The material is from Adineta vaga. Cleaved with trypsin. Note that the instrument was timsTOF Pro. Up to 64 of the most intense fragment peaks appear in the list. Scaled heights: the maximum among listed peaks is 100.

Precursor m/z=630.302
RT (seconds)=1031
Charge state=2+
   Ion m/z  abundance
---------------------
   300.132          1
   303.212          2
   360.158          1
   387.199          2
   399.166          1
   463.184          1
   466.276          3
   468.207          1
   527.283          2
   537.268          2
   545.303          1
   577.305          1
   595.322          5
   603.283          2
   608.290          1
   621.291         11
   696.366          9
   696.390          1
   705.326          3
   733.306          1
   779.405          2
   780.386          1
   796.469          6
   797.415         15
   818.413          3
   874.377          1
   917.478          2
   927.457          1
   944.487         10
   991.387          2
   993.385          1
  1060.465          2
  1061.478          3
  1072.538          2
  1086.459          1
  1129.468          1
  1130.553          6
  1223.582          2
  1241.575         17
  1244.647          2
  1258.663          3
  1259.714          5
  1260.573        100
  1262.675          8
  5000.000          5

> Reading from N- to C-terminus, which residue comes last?
Arginine, R.

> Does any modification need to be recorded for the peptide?
None to report.

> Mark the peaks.
303.212 = y2+, 463.184 = b4+, 466.276 = y3+, 537.268 = y8++, 577.305 = y4-H2O+, 595.322 = y4+, 621.291 = precursor-H2O++, 696.366 = y5+, 779.405 = y6-H2O+, 780.386 = y6-NH3+, 797.415 = y6+, 927.457 = y7-NH3+, 944.487 = y7+, 1130.553 = y9+

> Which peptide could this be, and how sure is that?
EGEFTTEYKR
Match confidence: high, 99%
Alternatives: n/a

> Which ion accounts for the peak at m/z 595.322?
The ion y4+ gives the peak at m/z 595.322; it corresponds to the last 4 residues (EYKR), charge 1+.

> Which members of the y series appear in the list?
y2, y3, y4, y5, y6, y7, y8 and y9.

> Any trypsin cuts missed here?
1 missed: after K9.

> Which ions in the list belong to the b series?
b4.